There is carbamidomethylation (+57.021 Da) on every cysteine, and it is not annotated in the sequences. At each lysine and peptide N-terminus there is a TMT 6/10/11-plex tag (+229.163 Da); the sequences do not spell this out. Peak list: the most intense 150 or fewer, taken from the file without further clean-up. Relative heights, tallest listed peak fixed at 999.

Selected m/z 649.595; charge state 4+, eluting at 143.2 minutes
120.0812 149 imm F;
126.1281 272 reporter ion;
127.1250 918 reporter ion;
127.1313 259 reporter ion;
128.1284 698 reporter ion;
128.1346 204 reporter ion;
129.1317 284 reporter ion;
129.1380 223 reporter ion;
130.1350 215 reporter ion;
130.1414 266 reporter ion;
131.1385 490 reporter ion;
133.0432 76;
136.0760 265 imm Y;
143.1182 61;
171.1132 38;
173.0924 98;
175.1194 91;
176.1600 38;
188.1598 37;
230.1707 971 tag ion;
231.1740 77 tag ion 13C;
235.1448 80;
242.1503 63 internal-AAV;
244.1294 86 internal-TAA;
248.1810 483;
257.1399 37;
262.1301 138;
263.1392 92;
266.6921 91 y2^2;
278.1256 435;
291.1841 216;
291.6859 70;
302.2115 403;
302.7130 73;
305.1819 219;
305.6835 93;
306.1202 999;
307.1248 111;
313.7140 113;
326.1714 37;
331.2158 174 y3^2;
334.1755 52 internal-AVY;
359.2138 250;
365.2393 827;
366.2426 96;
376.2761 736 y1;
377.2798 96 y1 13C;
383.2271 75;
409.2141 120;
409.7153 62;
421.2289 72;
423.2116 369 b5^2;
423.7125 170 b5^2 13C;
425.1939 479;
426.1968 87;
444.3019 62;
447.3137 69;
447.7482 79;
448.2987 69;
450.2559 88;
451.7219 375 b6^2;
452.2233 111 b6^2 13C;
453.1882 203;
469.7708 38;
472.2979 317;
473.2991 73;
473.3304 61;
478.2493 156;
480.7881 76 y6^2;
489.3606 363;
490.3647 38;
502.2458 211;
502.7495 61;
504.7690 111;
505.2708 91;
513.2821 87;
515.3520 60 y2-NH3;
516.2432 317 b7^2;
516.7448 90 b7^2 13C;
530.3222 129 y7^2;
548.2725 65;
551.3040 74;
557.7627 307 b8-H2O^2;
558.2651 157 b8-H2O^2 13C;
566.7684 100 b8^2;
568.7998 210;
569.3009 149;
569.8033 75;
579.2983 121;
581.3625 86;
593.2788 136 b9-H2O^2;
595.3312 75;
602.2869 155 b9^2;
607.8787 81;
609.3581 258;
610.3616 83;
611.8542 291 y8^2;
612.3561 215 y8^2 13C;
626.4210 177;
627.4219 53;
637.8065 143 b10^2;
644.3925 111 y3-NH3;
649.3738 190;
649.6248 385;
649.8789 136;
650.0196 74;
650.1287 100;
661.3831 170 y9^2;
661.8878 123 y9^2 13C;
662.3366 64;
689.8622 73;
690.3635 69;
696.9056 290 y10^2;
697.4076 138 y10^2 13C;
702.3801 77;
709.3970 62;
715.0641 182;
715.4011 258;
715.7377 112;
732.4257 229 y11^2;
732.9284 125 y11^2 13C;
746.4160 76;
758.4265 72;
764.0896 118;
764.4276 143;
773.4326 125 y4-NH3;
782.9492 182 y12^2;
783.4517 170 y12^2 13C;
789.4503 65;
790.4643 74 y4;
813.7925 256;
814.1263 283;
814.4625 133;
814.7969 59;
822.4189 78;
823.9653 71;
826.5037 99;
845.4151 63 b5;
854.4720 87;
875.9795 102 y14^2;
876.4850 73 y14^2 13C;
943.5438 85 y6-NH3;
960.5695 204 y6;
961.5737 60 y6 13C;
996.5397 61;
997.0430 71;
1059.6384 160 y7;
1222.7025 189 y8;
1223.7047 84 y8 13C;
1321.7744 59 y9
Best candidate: Q(-nh3)GHFYGETAAVYVAVEERK (70%)

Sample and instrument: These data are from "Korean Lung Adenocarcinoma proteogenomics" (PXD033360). Taxonomy: Homo sapiens. Conditions of this sample: material: lung tissue; clinical group: never-smoker lung adenocarcinoma without EGFR or ALK alteration; extract: tryptic peptides, high-pH reversed-phase fraction, global proteome; fraction: 18. Digestion: trypsin. Peptides were fragmented with HCD and the spectra were recorded on Q Exactive.